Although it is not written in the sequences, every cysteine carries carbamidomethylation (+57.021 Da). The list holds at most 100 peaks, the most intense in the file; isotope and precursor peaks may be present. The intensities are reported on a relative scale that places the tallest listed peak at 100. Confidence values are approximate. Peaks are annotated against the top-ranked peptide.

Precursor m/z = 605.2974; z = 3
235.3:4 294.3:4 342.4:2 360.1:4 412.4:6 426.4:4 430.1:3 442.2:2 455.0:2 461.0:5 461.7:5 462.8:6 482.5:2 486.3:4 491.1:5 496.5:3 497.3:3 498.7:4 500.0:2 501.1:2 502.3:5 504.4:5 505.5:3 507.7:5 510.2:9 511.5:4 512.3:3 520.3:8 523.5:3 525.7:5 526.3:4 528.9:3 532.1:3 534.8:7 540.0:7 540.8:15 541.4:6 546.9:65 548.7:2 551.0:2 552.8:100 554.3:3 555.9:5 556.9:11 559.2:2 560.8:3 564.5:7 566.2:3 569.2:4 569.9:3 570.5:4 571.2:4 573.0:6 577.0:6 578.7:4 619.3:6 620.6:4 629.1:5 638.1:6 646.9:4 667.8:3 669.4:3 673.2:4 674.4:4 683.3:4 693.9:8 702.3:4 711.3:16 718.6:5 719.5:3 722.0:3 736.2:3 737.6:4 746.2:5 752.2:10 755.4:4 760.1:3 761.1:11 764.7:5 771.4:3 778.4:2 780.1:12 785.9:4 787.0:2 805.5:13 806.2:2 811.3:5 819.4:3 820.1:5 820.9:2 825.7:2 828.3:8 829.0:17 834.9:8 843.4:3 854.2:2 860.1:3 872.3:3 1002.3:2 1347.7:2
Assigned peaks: 552.8 y(14)³⁺, 546.9 y(14)-H2O³⁺, 711.3 y(12)²⁺, 805.5 y(7), 780.1 y(13)²⁺, 556.9 b(15)³⁺, 761.1 b(14)²⁺, 752.2 b(14)-H2O²⁺ or b(14)-NH3²⁺, 828.3 y(14)²⁺, 619.3 y(5), 872.3 b(8)
Call: SAPHEVHNHSVSTHFK
Match confidence: 99%
Modifications: none
Theoretical neutral mass: 1812.8656 Da
Explained intensity: 40%
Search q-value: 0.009
Organism: Saccharomyces cerevisiae
Observed mass: 1812.870 Da
Order not fixed by the main ion series: S1-A2, E5-N8, S10-V11, S12-H14

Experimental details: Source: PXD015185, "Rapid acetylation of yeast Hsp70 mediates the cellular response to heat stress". This sample is of Saccharomyces cerevisiae origin. The digest was prepared with trypsin. MS2 resolution: low (0.5 m/z tolerance).